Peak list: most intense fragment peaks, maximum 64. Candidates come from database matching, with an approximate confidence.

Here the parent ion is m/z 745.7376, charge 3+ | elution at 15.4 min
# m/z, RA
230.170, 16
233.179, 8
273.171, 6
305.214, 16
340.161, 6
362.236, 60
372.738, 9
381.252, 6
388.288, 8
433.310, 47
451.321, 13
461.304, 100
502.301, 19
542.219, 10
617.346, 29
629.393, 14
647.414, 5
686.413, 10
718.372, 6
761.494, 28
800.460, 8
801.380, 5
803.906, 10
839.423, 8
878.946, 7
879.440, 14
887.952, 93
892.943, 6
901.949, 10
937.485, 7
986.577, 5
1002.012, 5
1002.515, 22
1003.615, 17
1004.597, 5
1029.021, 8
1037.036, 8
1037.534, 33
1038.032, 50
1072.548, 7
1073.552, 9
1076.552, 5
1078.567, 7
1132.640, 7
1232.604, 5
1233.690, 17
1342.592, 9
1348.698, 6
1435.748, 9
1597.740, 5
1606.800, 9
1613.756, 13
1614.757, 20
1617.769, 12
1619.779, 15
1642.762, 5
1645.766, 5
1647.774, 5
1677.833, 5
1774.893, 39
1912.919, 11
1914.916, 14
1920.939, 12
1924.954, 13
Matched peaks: 461.30: b2, 887.95: y15(2+), 362.24: b1, 433.31: a2, 1774.89: y15, 617.35: y9(2+), 761.49: y4, 1002.52: b8, 502.30: y7(2+), 1233.69: y9, 305.21: whole tag, 879.44: y15-NH3(2+), 629.39: b4, 451.32: y1, 686.41: b5, 803.91: y13(2+), 542.22: int PAGNSD, 1435.75: y11, 1606.80: y13, 372.74: y4-NH3(2+), 839.42: y14(2+), 800.46: b6, 878.95: y15-H2O(2+), 1132.64: y8, 937.49: y16(2+), 340.16: int PAGN, 892.94: b16(2+), 381.25: y4(2+), 1348.70: y10, 718.37: y11(2+), 986.58: y7-NH3, 1677.83: y14, 647.41: y3-NH3, 1232.60: b10
Best match: [TMTpro]-GVPAGNSDTEGGQPGRK[TMTpro]
Confidence in the match: 99%
Runners-up: none found
Modified residues: a TMTpro tag on the N-terminus and a TMTpro tag on K17
Formula: C81[13C]14H157N25[15N]4O32
Calculated monoisotopic mass: 2234.1901 Da
Precursor mass error: +0.4 ppm
Matched intensity: 65%
Backbone bonds with an ion: 12 of 16
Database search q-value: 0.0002
Protein's organism: Homo sapiens
Order not fixed by the main ion series: G11-Q13, P14-R16

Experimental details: The sample originates from Homo sapiens. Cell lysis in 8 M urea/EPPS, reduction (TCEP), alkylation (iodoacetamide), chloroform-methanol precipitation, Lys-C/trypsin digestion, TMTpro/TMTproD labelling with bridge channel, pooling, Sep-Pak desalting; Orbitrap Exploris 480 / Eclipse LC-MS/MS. Experimental condition: material: cells. The sample was digested using trypsin. Acquired with HCD fragmentation.